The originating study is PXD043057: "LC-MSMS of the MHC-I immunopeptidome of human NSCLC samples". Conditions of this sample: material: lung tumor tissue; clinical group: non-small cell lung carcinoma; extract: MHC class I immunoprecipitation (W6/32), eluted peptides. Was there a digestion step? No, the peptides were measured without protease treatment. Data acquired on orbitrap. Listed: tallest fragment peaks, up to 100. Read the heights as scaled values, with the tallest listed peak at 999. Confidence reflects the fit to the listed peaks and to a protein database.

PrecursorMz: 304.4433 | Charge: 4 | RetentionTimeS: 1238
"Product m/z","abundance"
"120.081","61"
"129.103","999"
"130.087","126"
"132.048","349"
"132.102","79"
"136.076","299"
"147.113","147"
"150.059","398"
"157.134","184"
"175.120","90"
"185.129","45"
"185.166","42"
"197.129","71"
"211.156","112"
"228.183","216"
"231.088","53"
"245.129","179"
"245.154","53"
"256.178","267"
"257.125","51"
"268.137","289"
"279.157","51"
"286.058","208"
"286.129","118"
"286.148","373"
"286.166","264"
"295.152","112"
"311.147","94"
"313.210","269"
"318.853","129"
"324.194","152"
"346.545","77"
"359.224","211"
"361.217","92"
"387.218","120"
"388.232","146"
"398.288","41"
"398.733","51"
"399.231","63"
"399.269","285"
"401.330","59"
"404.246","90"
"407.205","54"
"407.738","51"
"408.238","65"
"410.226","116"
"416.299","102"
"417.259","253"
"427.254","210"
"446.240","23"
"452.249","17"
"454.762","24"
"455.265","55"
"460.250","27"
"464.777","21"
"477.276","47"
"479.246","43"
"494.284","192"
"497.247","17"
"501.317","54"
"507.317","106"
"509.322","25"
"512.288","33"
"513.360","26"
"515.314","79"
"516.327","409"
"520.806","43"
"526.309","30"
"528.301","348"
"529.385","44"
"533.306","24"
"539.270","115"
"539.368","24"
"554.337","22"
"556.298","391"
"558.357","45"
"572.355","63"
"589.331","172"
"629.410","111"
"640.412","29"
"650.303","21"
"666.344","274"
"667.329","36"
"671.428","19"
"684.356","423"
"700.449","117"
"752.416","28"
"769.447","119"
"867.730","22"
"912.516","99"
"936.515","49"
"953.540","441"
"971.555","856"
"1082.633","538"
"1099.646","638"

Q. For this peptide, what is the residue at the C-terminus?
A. Lysine, symbol K.

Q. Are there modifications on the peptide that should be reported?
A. None.

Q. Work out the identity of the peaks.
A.
- 147.113: y1
- 417.259: y3
- 516.327: y4
- 629.410: y5
- 700.449: y6
- 256.178: b2
- 387.218: b3
- 515.314: b4
- 129.103: y1-H2O
- 130.087: y1-NH3
- 120.081: b2-NH3²⁺
- 228.183: a2
- 359.224: a3

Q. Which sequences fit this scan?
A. RVMKALVNRK
Match probability: 99%
Likely interfering peptide: RRNEQIRKL [z=4] - y1 132.102, b2 313.210, y3 416.299, b3 427.254, y4 529.385, b4 556.298, b5 684.356, b7 953.540